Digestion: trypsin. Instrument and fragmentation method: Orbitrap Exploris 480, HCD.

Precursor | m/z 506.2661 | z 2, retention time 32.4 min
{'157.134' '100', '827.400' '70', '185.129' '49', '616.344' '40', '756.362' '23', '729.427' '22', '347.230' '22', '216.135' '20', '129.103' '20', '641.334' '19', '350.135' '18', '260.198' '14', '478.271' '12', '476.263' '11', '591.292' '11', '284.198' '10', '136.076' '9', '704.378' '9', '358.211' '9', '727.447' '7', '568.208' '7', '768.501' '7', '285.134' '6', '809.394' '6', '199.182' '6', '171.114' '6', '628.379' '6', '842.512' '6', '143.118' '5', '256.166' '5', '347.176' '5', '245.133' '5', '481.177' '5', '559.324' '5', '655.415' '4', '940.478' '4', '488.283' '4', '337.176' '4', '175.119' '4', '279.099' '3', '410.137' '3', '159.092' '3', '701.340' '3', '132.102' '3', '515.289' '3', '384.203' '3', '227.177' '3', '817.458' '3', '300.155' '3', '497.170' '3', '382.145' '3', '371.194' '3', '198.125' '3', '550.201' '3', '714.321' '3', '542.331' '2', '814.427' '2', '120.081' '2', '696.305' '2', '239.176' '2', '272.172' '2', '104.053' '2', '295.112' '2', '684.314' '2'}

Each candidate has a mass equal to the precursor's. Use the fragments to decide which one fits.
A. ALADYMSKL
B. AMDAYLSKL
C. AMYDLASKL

A
b and y ions matched to peaks: 11 for A, 4 for B and 5 for C.

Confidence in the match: 99%
Annotated peaks: 157.134 a2, 827.400 y7, 185.129 b2, 756.362 y6, 347.230 y3, 641.334 y5, 350.135 int(ADY), 260.198 y2, 478.271 y4, 136.076 imm(Y), 809.394 y7-H2O, 256.166 b3, 347.176 int(MSK), 481.177 int(ADYM), 940.478 y8, 279.099 int(DY), 410.137 int(DYM), 132.102 y1, 300.155 int(LAD), 497.170 int(DYMS), 382.145 int(YMS), 371.194 b4, 104.053 imm(M), 295.112 int(YM)
Probably mixed in: SKGANGWLLDGFPR, 3+, precursor 506.60. Ions: 175.119 y1, 216.135 b2, 272.172 y2, 476.263 y4, 591.292 y5, 701.340 b7, 704.378 y6, 814.427 b8, 817.458 y7